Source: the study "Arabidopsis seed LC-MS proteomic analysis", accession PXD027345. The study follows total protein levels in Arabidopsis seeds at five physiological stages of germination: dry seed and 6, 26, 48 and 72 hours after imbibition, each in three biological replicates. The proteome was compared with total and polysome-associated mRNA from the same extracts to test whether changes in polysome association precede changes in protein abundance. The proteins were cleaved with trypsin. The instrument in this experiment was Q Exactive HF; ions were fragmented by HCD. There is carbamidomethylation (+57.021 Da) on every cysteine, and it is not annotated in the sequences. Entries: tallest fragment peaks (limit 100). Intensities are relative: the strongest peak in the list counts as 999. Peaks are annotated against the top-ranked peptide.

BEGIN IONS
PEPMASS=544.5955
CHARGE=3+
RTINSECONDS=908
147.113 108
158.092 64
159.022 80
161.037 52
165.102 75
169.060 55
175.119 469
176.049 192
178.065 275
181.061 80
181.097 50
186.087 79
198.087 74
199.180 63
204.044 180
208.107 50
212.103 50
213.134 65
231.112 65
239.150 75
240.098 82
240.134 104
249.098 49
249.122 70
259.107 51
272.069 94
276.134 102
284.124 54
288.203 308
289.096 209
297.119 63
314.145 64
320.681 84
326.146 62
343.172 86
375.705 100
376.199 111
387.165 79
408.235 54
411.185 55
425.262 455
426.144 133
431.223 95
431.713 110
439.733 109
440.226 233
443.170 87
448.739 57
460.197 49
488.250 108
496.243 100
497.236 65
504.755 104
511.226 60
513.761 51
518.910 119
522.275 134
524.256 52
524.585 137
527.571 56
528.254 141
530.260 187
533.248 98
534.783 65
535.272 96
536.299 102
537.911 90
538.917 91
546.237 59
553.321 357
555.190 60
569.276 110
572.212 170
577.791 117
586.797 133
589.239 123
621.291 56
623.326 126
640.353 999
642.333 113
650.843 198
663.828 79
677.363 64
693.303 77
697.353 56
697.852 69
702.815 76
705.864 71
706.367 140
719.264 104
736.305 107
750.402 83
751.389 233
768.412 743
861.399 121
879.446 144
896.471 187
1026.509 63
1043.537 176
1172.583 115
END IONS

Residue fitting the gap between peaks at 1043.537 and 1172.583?
The difference is 129.046, which corresponds to glutamate (E), residue mass 129.043.

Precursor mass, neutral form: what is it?
In daltons, 1630.765, from (m/z − 1.00728) × 3.

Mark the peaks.
y1-NH3 158.092 | y1 175.119 | a1 176.049 | b1 204.044 | y3^2+ 213.134 | int FQ 276.134 | y2 288.203 | y5^2+ 320.681 | y6-H2O^2+ 375.705 | y6-NH3^2+ 376.199 | y3-NH3 408.235 | y3 425.262 | y7-H2O^2+ 439.733 | y7-NH3^2+ 440.226 | b3-NH3 443.170 | y7^2+ 448.739 | b3 460.197 | y8-NH3^2+ 513.761 | y8^2+ 522.275 | y4-NH3 536.299 | p-NH3^3+ 538.917 | y4 553.321 | b4-NH3 572.212 | y9-H2O^2+ 577.791 | y9^2+ 586.797 | b4 589.239 | y5-NH3 623.326 | y5 640.353 | y10-NH3^2+ 642.333 | y10^2+ 650.843 | y11-H2O^2+ 705.864 | b5 736.305 | y6-H2O 750.402 | y6-NH3 751.389 | y6 768.412 | y7-NH3 879.446 | y7 896.471 | y8-NH3 1026.509 | y8 1043.537 | y9 1172.583

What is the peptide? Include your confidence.
(+43.01)-CQKEFQQSQHLR
Probability: 90%
Lower-ranked matches: n/a